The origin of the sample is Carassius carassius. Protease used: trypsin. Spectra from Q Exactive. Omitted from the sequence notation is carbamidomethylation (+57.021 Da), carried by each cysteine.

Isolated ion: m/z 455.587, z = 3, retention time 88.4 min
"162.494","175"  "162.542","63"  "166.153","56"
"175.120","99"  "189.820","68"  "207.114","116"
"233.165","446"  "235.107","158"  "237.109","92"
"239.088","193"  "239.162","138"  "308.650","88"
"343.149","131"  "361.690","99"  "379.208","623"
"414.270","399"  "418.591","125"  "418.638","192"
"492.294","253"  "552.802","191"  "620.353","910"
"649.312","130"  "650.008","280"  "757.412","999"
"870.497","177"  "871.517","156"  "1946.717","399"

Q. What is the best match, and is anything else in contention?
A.
1. LFAYLHQAVFR (confidence 0.99)

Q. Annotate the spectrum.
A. y1+ 175.12, internal-AY-CO 207.11, a2+ 233.17, internal-AY 235.11, y6++ 379.21, y4+ 492.29, y9++ 552.80, y5+ 620.35, y6+ 757.41, y7+ 870.50

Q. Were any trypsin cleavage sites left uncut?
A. The peptide contains none.

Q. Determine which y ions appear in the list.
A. y1, y4, y5, y6, y7 and y9.

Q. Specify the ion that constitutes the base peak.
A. The signal at m/z 757.412 is annotated y6+: the last 6 residues (HQAVFR), charge 1+.